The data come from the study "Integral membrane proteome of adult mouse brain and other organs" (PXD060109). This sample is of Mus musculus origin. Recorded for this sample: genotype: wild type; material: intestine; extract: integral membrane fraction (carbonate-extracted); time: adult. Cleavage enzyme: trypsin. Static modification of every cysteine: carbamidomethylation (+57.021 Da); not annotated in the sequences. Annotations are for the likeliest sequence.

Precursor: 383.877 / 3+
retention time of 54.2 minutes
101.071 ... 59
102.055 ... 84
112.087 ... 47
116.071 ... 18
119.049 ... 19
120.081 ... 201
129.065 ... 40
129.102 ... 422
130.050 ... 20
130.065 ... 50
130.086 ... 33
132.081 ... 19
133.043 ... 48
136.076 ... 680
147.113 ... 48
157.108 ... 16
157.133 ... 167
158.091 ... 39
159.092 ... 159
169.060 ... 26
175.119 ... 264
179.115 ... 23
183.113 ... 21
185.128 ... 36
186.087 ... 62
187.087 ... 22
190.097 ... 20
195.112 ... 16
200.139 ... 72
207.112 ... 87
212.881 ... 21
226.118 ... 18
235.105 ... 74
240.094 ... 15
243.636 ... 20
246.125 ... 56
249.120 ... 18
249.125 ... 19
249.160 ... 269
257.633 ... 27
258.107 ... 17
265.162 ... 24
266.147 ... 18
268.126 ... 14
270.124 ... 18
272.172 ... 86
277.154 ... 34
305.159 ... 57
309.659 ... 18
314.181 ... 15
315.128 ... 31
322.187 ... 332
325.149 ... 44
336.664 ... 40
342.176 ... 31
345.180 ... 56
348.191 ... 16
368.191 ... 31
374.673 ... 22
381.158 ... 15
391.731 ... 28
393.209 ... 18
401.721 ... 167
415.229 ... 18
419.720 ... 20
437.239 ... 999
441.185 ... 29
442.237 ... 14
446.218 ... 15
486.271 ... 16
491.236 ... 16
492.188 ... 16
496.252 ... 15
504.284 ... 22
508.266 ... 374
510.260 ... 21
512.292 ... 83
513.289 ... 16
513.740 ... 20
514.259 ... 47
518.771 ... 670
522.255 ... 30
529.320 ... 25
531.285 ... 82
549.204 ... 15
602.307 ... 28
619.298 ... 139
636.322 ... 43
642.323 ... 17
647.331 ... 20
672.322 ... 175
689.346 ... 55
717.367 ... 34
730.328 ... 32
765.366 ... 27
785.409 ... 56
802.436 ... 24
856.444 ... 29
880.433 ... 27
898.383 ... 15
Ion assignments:
* 112.087 = immonium R-NH3
* 133.043 = immonium C(cam)
* 136.076 = immonium Y
* 157.108 = y1-H2O
* 157.133 = int(AL-CO)
* 158.091 = y1-NH3
* 175.119 = y1
* 185.128 = int(AL)
* 207.112 = int(YA-CO)
* 235.105 = int(YA)
* 249.160 = a2
* 265.162 = y4++
* 272.172 = y2
* 277.154 = b2
* 336.664 = y5-NH3++
* 345.180 = y5++
* 348.191 = b3
* 393.209 = y6-NH3++
* 401.721 = y6++
* 437.239 = y7++
* 510.260 = y8-NH3++
* 512.292 = y4-NH3
* 518.771 = y8++
* 529.320 = y4
* 672.322 = y5-NH3
* 689.346 = y5
* 785.409 = y6-NH3
* 802.436 = y6
* 856.444 = y7-NH3
Call: LYALCTRPR (prob. 99%)
Calculated mass: 1148.6124 Da | Order not fixed by the main ion series: T6-R7